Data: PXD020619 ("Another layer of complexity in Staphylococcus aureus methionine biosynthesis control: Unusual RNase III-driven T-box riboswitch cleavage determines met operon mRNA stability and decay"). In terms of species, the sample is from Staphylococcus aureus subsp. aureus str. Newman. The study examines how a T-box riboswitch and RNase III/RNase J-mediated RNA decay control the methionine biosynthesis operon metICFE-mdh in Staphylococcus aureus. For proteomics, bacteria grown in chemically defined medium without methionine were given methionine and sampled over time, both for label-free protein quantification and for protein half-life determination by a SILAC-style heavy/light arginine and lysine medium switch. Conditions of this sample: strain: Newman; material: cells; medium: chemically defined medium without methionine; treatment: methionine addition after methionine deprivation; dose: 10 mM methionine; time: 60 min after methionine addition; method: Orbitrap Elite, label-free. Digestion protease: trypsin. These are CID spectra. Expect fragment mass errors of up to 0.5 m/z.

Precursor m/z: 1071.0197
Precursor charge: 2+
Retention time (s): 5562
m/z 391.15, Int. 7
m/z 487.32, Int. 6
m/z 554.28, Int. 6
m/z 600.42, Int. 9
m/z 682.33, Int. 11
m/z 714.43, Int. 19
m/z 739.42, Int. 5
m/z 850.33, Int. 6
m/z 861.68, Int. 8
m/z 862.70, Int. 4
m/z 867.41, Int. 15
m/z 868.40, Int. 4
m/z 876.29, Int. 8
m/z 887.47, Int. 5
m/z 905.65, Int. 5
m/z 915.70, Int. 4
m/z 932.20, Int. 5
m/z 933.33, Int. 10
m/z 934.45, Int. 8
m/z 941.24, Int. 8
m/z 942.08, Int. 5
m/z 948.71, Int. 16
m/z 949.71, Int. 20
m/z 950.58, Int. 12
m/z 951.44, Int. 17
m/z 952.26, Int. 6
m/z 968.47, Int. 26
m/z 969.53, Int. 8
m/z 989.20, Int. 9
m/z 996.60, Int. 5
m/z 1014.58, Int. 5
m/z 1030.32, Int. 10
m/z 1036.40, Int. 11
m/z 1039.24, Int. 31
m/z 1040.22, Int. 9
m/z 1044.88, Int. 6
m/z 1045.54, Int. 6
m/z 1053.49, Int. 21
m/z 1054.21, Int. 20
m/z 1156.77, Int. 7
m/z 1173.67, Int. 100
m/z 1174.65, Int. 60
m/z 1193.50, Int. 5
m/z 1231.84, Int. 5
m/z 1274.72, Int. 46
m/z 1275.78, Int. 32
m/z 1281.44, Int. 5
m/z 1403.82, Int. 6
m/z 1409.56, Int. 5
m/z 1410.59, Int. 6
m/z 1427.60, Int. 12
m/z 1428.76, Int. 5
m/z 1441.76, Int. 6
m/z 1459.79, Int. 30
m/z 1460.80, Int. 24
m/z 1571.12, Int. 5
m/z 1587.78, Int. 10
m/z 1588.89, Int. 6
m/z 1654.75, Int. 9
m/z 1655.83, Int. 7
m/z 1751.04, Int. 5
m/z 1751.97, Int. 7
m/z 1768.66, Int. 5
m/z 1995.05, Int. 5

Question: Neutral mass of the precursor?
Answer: With 1.00728 as the proton mass, (m/z − 1.00728) × 2 = 2140.025 Da.

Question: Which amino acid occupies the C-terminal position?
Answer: K (lysine).

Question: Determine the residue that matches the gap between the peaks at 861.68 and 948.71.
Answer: Measured gap 87.03 versus residue mass 87.03: a match to serine (S).

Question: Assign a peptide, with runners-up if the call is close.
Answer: {"NEM(ox)YQGQTPQSFNINLLK": "99%"}

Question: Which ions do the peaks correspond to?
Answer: {"b3": 391.15, "y4": 487.32, "b4": 554.28, "y5": 600.42, "b5": 682.33, "y6": 714.43, "b6": 739.42, "b7-NH3": 850.33, "y7": 861.68, "y7+i": 862.70, "b7": 867.41, "b7+i": 868.40, "y15(2+)": 876.29, "y8": 948.71, "y16(2+)": 949.71, "b8-NH3": 951.44, "b8-NH3+i": 952.26, "b8": 968.47, "b8+i": 969.53, "y10-NH3": 1156.77, "y10": 1173.67, "y10+i": 1174.65, "b10": 1193.50, "y11": 1274.72, "y11+i": 1275.78, "b12-H2O": 1409.56, "b12-NH3": 1410.59, "b12": 1427.60, "b12+i": 1428.76, "y13-H2O": 1441.76, "y13": 1459.79, "y13+i": 1460.80, "y14": 1587.78, "y14+i": 1588.89, "b14": 1654.75, "b14+i": 1655.83, "y15": 1751.04, "b15": 1768.66, "b17": 1995.05}

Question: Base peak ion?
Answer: m/z 1173.67 represents y10, namely the last 10 residues (PQSFNINLLK), charge 1+.

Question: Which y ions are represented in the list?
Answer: y4, y5, y6, y7, y8, y10, y11, y13, y14, y15 and y16.

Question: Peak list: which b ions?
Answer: b3, b4, b5, b6, b7, b8, b10, b12, b14, b15 and b17.